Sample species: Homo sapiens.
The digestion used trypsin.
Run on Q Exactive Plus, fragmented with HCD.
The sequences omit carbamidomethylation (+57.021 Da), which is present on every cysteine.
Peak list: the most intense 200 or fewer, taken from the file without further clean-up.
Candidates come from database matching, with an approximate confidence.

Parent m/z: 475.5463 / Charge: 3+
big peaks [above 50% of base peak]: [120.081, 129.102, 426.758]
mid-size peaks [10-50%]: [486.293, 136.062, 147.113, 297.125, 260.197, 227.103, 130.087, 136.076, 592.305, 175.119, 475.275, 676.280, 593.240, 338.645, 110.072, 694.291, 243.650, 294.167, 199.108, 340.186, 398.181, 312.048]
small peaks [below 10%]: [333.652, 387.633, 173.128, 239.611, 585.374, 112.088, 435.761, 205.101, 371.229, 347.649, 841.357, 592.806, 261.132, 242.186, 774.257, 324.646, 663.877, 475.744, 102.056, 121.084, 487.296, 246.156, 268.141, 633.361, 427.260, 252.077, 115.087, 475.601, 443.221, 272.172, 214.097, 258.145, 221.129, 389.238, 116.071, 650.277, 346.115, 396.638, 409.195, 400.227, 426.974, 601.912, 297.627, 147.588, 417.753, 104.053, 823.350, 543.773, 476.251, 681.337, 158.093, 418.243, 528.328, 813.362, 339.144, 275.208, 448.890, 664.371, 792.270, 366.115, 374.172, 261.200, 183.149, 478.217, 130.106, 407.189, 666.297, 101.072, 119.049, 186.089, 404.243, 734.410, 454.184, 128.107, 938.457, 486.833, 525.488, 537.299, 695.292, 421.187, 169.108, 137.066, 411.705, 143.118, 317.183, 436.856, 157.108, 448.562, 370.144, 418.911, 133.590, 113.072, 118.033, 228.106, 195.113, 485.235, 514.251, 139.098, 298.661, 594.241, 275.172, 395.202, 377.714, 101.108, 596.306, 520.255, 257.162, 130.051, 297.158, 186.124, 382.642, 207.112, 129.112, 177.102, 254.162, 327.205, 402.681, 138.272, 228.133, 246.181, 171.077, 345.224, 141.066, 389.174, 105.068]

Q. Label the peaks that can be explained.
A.
101.108: K immonium
102.056: E immonium
110.072: H immonium
112.088: R-NH3 immonium
120.081: F immonium
121.084: F immonium M+1
129.102: y1-H2O
129.112: a1
130.087: y1-NH3
147.113: y1
147.588: b2++
199.108: int. PE-CO
205.101: b3++
227.103: int. PE
228.106: int. PE M+1
239.611: b4-H3PO4++
242.186: y2-H2O
243.650: y4++
260.197: y2
261.200: y2 M+1
294.167: b2
297.125: b5-H3PO4++
297.627: b5-H3PO4++ M+1
317.183: y5++
340.186: int. PEL
346.115: b5++
347.649: b6-H3PO4++
371.229: y3-H2O
374.172: int. FPE
387.633: b6-H2O++
389.238: y3
396.638: b6++
409.195: b3
421.187: b7-H3PO4++
478.217: b4-H3PO4
486.293: y4
487.296: y4 M+1
593.240: b5-H3PO4
594.241: b5-H3PO4 M+1
633.361: y5
694.291: b6-H3PO4
695.292: b6-H3PO4 M+1
734.410: y6
774.257: b6-H2O
792.270: b6
841.357: b7-H3PO4

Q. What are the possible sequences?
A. RHDS(+79.97)DTFPELK, 99%

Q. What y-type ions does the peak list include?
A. y1, y2, y3, y4, y5 and y6.

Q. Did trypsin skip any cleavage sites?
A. 1 found, after R1.

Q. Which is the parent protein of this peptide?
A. Breast cancer type 1 susceptibility protein (BRCA1, P38398), residues 691 to 701.